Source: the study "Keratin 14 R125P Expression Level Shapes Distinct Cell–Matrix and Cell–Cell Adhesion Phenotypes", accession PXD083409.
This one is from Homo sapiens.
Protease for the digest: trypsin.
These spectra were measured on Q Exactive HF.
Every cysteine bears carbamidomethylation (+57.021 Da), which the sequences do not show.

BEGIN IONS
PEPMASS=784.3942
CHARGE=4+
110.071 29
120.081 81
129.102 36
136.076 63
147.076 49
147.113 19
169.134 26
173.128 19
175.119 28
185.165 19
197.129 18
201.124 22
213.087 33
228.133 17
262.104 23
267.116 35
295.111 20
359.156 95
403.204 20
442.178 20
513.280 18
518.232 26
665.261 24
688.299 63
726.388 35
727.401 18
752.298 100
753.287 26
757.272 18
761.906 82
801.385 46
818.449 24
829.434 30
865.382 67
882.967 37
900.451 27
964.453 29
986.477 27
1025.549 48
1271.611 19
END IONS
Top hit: NIHVN(deam)HIPVPVTEALEVQGPVSLNGCPDQ (70%); N(deam)IHVNHIPVPVTEALEVQGPVSLNGCPDQ (10%)
Positional isomers that this scan does not fully resolve.
Source protein: Laminin subunit alpha-3 (LAMA3, Q16787) | Species: Homo sapiens | Observed mass: 3133.548 Da
Fragment annotation (best match): 359.16 y3 | 761.91 b14^2 | 147.08 y1 | 1025.55 b9 | 882.97 b16^2 | 726.39 b13^2 | 829.43 b7 | 110.07 imm H | 818.45 b15^2 | 262.10 y2 | 513.28 b9^2 | 228.13 b2